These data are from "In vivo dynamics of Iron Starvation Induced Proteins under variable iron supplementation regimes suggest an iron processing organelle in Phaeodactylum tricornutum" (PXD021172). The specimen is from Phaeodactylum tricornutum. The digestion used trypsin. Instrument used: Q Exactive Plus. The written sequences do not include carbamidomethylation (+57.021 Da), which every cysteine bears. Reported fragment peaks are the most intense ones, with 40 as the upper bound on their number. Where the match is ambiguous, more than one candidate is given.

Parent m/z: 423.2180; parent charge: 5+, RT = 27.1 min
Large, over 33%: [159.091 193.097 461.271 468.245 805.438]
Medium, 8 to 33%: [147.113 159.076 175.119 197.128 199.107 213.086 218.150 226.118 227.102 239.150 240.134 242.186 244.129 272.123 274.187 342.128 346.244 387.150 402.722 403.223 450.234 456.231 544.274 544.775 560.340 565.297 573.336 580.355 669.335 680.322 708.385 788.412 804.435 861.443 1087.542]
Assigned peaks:
y1 +K	147.113
y2 +A	218.150
y3 +K	346.244
y4 +D	461.271
y5 +V	560.340
y7 +DW	861.443
y9 +PE	1087.542
y9^2+	544.274
b4-H2O	468.245
b5-H2O	565.297
b6-H2O	680.322
internal PED	342.128
immonium W	159.091
y9^2+ iso1	544.775
Interpretation: EIKDPDAQKPEDWVDKAK
Reliability: fairly high
Calculated mass: 2111.0535 Da | Precursor error: +0.1 ppm | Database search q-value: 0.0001 | Species: Phaeodactylum tricornutum | Neutral mass: 2111.054 Da | Residues whose order the peaks leave open: E1-K9, P10-E11, D12-W13